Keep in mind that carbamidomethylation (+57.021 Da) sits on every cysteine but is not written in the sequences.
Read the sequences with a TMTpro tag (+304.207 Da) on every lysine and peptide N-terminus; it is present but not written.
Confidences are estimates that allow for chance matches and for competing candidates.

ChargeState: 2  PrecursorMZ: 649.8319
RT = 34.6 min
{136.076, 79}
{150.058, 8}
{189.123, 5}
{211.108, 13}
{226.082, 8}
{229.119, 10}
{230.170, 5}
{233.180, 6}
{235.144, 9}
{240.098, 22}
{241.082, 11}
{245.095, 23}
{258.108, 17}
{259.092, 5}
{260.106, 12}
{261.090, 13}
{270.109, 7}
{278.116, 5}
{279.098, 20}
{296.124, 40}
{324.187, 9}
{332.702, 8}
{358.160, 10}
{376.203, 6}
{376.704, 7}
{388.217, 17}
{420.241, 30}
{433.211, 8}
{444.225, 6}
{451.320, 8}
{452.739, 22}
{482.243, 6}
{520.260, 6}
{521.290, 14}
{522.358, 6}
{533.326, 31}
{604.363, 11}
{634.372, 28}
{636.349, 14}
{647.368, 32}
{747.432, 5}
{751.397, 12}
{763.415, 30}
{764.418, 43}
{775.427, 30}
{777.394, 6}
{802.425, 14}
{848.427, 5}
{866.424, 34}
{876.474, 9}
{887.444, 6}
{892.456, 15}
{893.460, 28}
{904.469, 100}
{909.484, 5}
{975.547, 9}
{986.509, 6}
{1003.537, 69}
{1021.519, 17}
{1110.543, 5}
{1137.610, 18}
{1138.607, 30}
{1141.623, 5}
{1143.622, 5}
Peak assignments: 136.076 is Imm-Y, 211.108 is internal EV-H2O, 229.119 is internal EV, 240.098 is internal QE-H2O, 258.108 is internal QE, 279.098 is y2-NH3+, 296.124 is y2+, 420.241 is b1+, 533.326 is b2+, 647.368 is b3+, 747.432 is a4+, 775.427 is b4+, 876.474 is a5+, 887.444 is b5-NH3+, 904.469 is b5+, 975.547 is a6+, 986.509 is b6-NH3+, 1003.537 is b6+
Peptide: DINQEVYN
Confidence in the match: confident, 99%
Molecular formula: C50[13C]7H88N12[15N]2O20
Calculated mass: 1297.6475 Da
Backbone bonds with an ion: 6 of 7
From protein: Aconitate hydratase, mitochondrial (Aco2, Q99KI0)
Neutral mass: 1297.649 Da
Peptide ends: one end was not made by the enzyme

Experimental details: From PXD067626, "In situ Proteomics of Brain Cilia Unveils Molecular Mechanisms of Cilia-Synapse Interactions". Sample: Mus musculus. Peptides were generated by digestion with trypsin. Fragmentation: HCD.